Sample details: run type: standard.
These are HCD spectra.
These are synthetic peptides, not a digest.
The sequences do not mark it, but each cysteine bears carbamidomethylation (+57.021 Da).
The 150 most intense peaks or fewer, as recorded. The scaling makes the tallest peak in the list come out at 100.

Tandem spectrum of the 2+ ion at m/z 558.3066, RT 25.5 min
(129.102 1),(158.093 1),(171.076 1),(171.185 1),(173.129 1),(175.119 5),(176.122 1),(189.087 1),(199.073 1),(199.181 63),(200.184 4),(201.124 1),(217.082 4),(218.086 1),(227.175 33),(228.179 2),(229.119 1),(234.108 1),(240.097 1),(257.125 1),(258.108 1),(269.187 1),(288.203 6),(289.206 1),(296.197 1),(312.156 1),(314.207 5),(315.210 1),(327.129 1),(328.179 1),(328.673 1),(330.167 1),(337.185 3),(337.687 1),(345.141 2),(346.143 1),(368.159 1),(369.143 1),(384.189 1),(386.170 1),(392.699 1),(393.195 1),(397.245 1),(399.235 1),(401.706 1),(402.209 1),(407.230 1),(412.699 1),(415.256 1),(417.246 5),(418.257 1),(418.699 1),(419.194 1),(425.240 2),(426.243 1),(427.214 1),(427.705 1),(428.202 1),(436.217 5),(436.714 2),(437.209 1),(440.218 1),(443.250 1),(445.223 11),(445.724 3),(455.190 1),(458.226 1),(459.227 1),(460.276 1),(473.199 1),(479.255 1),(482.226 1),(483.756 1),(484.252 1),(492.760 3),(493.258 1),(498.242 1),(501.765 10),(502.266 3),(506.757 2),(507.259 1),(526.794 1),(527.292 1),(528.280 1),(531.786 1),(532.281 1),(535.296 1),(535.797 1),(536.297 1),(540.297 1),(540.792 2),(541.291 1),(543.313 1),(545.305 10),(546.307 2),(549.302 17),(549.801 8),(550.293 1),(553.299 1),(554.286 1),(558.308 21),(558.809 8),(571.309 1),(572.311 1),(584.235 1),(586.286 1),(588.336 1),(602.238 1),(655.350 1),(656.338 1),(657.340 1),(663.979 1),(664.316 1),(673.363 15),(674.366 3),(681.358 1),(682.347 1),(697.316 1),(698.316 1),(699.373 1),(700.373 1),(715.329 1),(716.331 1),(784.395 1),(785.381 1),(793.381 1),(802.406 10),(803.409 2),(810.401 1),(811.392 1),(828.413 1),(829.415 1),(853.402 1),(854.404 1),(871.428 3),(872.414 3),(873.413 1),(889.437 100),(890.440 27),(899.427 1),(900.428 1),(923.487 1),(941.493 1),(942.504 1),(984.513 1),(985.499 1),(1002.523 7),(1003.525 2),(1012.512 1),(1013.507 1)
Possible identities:
#1 LLSEQQELR 99%
Mods: none; Chemical formula: C47H82N14O17; Calculated mass: 1114.5982 Da; Matched intensity: 94%
Peak labels: 158.093 is y1-NH3 | 173.129 is int LS-CO | 175.119 is y1 | 176.122 is y1 isotope | 189.087 is int SE-CO | 199.073 is int SE-H2O | 199.181 is a2 | 200.184 is a2 isotope | 201.124 is int LS | 217.082 is int SE | 218.086 is int SE isotope | 227.175 is b2 | 228.179 is b2 isotope | 240.097 is int EQ-H2O | 257.125 is int QQ | 258.108 is int EQ | 288.203 is y2 | 289.206 is y2 isotope | 296.197 is b3-H2O | 312.156 is int LSE-H2O | 314.207 is b3 | 315.210 is b3 isotope | 327.129 is int SEQ-H2O | 328.179 is y5-H2O++ | 328.673 is y5-NH3++ | 330.167 is int LSE | 337.185 is y5++ | 337.687 is y5++ isotope | 345.141 is int SEQ | 346.143 is int SEQ isotope | 368.159 is int EQQ-H2O | 386.170 is int EQQ | 392.699 is y6-H2O++ | 393.195 is y6-NH3++ | 399.235 is y3-H2O | 401.706 is y6++ | 402.209 is y6++ isotope | 415.256 is a4 | 417.246 is y3 | 425.240 is b4-H2O | 426.243 is b4-H2O isotope | 436.217 is y7-H2O++ | 443.250 is b4 | 445.223 is y7++ | 445.724 is y7++ isotope | 458.226 is int LSEQ | 459.227 is int LSEQ isotope | 473.199 is int SEQQ | 492.760 is y8-H2O++ | 493.258 is y8-H2O++ isotope | 501.765 is y8++ | 502.266 is y8++ isotope | 527.292 is y4-H2O | 528.280 is y4-NH3 | 543.313 is a5 | 545.305 is y4 | 546.307 is y4 isotope | 549.302 is prec-H2O++ | 549.801 is prec-H2O++ isotope | 553.299 is b5-H2O | 554.286 is b5-NH3 | 558.308 is prec++ | 558.809 is prec++ isotope | 571.309 is b5 | 572.311 is b5 isotope | 655.350 is y5-H2O | 656.338 is y5-NH3 | 657.340 is y5-NH3 isotope | 673.363 is y5 | 674.366 is y5 isotope | 681.358 is b6-H2O | 682.347 is b6-NH3 | 699.373 is b6 | 700.373 is b6 isotope | 784.395 is y6-H2O | 785.381 is y6-NH3 | 802.406 is y6 | 803.409 is y6 isotope | 810.401 is b7-H2O | 828.413 is b7 | 829.415 is b7 isotope | 871.428 is y7-H2O | 872.414 is y7-NH3 | 873.413 is y7-NH3 isotope | 889.437 is y7 | 890.440 is y7 isotope | 923.487 is b8-H2O | 941.493 is b8 | 942.504 is b8 isotope | 984.513 is y8-H2O | 985.499 is y8-NH3 | 1002.523 is y8 | 1003.525 is y8 isotope